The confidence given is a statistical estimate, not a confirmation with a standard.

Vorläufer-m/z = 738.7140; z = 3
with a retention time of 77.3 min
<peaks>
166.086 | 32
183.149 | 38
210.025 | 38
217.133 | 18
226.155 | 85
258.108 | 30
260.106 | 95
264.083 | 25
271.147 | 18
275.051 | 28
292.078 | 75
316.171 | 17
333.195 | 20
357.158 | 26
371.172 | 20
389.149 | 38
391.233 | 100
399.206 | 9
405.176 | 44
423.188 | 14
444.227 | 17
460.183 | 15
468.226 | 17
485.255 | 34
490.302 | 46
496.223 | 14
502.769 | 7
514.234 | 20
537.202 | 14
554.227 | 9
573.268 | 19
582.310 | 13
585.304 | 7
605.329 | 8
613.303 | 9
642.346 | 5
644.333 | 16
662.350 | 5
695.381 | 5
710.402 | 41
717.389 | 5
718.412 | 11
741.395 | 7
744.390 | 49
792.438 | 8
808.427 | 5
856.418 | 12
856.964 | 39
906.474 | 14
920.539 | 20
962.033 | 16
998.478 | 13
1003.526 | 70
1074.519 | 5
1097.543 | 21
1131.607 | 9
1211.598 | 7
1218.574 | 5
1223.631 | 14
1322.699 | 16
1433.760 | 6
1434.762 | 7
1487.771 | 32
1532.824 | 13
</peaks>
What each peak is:
- y3, 391.233
- y4, 490.302
- y5, 605.329
- y6, 718.412
- y8, 906.474
- y9, 1003.526
- y13, 1487.771
- y13^2, 744.390
- y15^2, 856.964
- y17^2, 962.033
- b2, 292.078
- b10, 1211.598
- a2, 264.083
- int. PMQ, 357.158
- int. C(+57.02)PL, 371.172
- int. PGMI, 399.206
- int. C(+57.02)PLP, 468.226
- int. KPMQ, 485.255
- int. PGMID, 514.234
- int. PKPMQ, 582.310
- int. PGMIDV, 613.303
- int. PKPMQK, 710.402
Potential peptides:
#1 MC(+57.02)PLPKPMQKPGMIDVPFK 0.99
Mods: carbamidomethylation on C2 | Chemical formula: C100H164N24O24S4 | Calculated mass: 2213.1233 Da | Share of listed intensity explained: 45% | Measured neutral mass: 2213.120 Da | Residues the ladder does not order: M1-C2, P3-L4, P5-K6, P7-K10, G12-M13, P17-K19

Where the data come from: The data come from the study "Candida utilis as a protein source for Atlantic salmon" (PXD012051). The sample originates from Salmo salar. Protease used: trypsin. Instrument of acquisition: Q Exactive.